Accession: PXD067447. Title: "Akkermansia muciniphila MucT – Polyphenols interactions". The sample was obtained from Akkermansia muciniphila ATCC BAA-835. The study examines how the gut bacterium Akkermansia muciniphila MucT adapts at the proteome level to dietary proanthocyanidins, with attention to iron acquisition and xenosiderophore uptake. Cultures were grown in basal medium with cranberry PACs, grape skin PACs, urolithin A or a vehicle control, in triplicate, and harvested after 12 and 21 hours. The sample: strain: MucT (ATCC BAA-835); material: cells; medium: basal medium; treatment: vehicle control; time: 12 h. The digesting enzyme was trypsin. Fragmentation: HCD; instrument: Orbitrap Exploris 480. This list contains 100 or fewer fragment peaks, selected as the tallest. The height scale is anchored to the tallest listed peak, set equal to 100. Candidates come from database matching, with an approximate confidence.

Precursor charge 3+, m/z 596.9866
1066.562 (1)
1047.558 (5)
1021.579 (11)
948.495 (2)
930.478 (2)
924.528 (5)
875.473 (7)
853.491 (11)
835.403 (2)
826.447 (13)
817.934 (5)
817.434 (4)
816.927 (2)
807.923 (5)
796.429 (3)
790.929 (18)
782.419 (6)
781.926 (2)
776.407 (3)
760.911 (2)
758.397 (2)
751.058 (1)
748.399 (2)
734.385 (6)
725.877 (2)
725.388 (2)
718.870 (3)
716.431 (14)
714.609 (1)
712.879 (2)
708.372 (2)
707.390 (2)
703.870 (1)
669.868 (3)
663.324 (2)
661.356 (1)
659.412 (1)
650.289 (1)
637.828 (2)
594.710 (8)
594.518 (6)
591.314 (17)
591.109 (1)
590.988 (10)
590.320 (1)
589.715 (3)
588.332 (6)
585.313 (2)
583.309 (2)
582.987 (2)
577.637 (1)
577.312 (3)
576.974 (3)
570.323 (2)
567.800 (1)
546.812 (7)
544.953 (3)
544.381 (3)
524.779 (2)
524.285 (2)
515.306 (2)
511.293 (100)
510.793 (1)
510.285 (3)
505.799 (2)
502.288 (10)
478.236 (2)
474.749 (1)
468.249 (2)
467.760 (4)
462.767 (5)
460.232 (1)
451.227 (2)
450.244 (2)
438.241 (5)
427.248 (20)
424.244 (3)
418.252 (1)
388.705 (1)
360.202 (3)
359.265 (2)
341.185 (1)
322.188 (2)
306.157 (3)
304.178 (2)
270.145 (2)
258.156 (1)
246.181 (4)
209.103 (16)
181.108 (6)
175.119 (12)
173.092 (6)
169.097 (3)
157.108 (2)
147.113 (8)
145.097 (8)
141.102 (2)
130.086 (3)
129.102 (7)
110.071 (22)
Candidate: HALEQAERLPEPSRR [very strong, 99%]
Modified residues: none
Precursor mass error: -0.6 ppm
Explained intensity: 32%
Cleavages seen: 10 of 14
From protein: SufBD protein (Amuc_0489, B2UNV7)
Protein positions: 25-39
Species: Akkermansia muciniphila
Precursor neutral mass: 1787.938 Da
Stretches of unproven order: Q5-A6, R8-L9, P10-E11, S13-R14
Annotated peaks: y(1) at 175.119, y(3) at 418.252, y(4) at 515.306, y(4)++ at 258.156, y(8)++ at 505.799, y(9)++ at 570.323, y(11)++ at 669.868, y(12)++ at 734.385, y(13)++ at 790.929, y(14)++ at 826.447, b(2) at 209.103, b(3) at 322.188, b(4) at 451.227, b(9)++ at 524.779, b(11)++ at 637.828, b(14)++ at 807.923, y(1)-H2O at 157.108, y(11)-NH3++ at 661.356, y(12)-H2O++ at 725.388, y(12)-NH3++ at 725.877, y(13)-H2O++ at 781.926, y(13)-NH3++ at 782.419, y(14)-H2O++ at 817.434, y(14)-NH3++ at 817.934, b(3)-H2O at 304.178, a(2) at 181.108, parent-H2O+++ at 590.988, parent-NH3+++ at 591.314, imm(H) at 110.071